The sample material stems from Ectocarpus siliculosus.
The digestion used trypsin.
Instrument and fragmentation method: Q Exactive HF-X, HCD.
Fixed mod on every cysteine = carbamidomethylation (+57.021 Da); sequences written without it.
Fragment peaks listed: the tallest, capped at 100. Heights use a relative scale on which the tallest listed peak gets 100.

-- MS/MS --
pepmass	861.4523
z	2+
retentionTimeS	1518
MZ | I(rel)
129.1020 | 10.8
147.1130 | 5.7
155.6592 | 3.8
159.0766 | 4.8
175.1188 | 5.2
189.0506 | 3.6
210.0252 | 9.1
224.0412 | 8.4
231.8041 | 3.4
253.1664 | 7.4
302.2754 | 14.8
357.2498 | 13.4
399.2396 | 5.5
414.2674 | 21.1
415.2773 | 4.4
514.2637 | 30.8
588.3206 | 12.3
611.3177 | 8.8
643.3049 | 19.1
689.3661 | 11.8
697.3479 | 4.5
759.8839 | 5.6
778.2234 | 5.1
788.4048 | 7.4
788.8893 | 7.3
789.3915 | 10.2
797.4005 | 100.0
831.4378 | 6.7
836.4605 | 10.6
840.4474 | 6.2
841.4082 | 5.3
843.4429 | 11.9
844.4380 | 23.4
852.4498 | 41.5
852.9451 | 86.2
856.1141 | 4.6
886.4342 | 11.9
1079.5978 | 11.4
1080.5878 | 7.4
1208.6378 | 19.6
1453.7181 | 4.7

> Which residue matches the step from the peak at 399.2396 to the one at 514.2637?
Difference 115.0241, in line with aspartate (D) (residue mass 115.0269).

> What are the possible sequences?
1) LREDESRPKPFYGK, 99%

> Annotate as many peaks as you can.
852.9451 (precursor-NH3 2+), 852.4498 (precursor-H2O 2+), 514.2637 (b(4)), 1208.6378 (b(10)), 643.3049 (b(5)), 886.4342 (b(7)), 1079.5978 (y(9)), 129.1020 (y(1)-H2O), 836.4605 (y(7)), 611.3177 (y(5)), 788.4048 (b(13) 2+), 253.1664 (b(2)-NH3), 147.1130 (y(1)), 759.8839 (b(12) 2+), 399.2396 (b(3))

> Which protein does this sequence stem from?
Boron transporter 1 (bor1, D7FMX9), residues 104 to 117.

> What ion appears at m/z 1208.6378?
That peak, m/z 1208.6378, is b(10): the first 10 residues (LREDESRPKP), charge 1+.